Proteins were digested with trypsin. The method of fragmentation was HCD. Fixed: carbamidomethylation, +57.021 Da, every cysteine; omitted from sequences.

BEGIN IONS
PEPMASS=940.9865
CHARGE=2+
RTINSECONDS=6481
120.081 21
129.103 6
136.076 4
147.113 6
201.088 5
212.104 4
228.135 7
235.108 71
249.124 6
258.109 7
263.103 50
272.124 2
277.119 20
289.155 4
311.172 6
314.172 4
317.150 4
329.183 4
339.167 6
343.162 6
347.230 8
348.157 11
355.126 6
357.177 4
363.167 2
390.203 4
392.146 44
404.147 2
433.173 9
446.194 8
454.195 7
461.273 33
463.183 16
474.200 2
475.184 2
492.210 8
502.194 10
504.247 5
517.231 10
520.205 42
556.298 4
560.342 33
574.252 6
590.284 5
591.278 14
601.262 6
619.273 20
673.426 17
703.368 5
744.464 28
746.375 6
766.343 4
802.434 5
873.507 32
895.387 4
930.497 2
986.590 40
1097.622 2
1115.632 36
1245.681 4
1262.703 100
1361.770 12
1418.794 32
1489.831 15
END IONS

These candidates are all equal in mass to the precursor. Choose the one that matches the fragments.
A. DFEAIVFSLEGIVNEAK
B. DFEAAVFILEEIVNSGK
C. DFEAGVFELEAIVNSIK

(C)
Matching the b and y ions to the spectrum gives 6 for A, 6 for B and 20 for C.

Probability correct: 99%
Ions assigned:
* 147.113 = y1
* 347.230 = y3
* 461.273 = y4
* 560.342 = y5
* 673.426 = y6
* 744.464 = y7
* 873.507 = y8
* 986.590 = y9
* 1115.632 = y10
* 1262.703 = y11
* 1361.770 = y12
* 1418.794 = y13
* 1489.831 = y14
* 263.103 = b2
* 392.146 = b3
* 463.183 = b4
* 520.205 = b5
* 619.273 = b6
* 766.343 = b7
* 895.387 = b8
* 129.103 = y1-H2O
* 1097.622 = y10-H2O
* 1245.681 = y11-NH3
* 502.194 = b5-H2O
* 601.262 = b6-H2O
* 235.108 = a2
* 492.210 = a5
* 591.278 = a6
* 201.088 = internal EA
* 228.135 = internal AGV
* 249.124 = internal FE-CO
* 258.109 = internal EAG
* 277.119 = internal FE
* 314.172 = internal LEA
* 348.157 = internal FEA
* 357.177 = internal EAGV
* 390.203 = internal FEL
* 120.081 = immonium F